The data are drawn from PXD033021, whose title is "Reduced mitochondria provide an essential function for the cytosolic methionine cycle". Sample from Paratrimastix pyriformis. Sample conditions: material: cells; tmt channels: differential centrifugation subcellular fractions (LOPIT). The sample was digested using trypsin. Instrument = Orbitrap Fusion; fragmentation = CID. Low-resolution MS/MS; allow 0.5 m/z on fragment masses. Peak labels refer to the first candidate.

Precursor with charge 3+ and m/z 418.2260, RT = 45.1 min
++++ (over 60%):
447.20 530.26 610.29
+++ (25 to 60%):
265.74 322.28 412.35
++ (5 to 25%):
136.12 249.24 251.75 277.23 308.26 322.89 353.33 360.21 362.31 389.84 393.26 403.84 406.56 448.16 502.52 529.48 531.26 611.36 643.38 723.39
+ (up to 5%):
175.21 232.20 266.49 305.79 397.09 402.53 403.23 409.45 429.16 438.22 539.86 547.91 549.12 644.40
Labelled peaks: [(175.21, "y1 +R"), (232.20, "y2 +G"), (360.21, "y3 +Q"), (610.29, "y5 +YS"), (305.79, "y5++"), (723.39, "y6 +L"), (362.31, "y6++"), (393.26, "b1 +[TMT6plex]-Y"), (530.26, "b2 +H"), (265.74, "b2++"), (643.38, "b3 +L"), (322.28, "b3++"), (403.84, "b4++ +Y"), (539.86, "b7++ +SQG"), (353.33, "y6-H2O++"), (438.22, "b5-H2O++"), (447.20, "y4 or b5++"), (412.35, "precursor-H2O+++"), (136.12, "imm Y"), (531.26, "b2 isotope"), (611.36, "y5 isotope"), (644.40, "b3 isotope")]
Best candidate: [TMT6plex]-YHLYSQGR
Confidence: almost certain, 99%
Mods: a TMT 6/10/11-plex tag on the N-terminus
Formula: C54[13C]4H86N15[15N]O15
Intensity explained: 79%
Protein match: dihydropyrimidine dehydrogenase (NADP(+)) (PAPYR_2780, A0ABQ8UP25)
Observed mass: 1251.656 Da